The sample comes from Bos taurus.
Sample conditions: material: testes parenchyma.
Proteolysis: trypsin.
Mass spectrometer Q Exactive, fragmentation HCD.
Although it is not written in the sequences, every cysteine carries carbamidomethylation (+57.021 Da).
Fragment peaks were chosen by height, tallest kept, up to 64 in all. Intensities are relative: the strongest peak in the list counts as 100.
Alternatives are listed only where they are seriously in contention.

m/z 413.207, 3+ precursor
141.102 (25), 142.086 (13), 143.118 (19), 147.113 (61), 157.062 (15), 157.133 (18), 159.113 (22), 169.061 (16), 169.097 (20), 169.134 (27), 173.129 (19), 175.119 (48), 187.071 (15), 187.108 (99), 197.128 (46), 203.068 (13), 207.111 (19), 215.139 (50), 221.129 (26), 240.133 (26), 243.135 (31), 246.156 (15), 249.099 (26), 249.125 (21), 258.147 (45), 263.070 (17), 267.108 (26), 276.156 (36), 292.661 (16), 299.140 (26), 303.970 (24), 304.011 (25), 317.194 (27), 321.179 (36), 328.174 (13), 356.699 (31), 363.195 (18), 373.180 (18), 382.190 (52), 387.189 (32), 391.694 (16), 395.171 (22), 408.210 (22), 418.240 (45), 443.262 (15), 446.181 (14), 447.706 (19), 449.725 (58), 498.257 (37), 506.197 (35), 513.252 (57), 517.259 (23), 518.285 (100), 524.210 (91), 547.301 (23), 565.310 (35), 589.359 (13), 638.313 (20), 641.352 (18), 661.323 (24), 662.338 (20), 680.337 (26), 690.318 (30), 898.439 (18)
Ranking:
- EHEQPVLEEK | 99%
Formula: C53H84N14O20 | Bond coverage: 5 of 9 | Species: Bos taurus | Precursor neutral mass: 1236.599 Da
Interpreted peaks:
518.285 → y_4
524.210 → b_4
147.113 → y_1
258.147 → y_2-H2O
276.156 → y_2
506.197 → b_4-H2O
387.189 → y_3-H2O
249.099 → b_2-H2O
267.108 → b_2
408.210 → b_7-H2O++
Probable second peptide in the scan: M[Oxidation]DFTAAR, charge 2, m/z 414.19; its peaks: y_1 175.119, y_2 246.156, b_2 263.070, y_3 317.194, y_4 418.240, y_5 565.310, y_6 680.337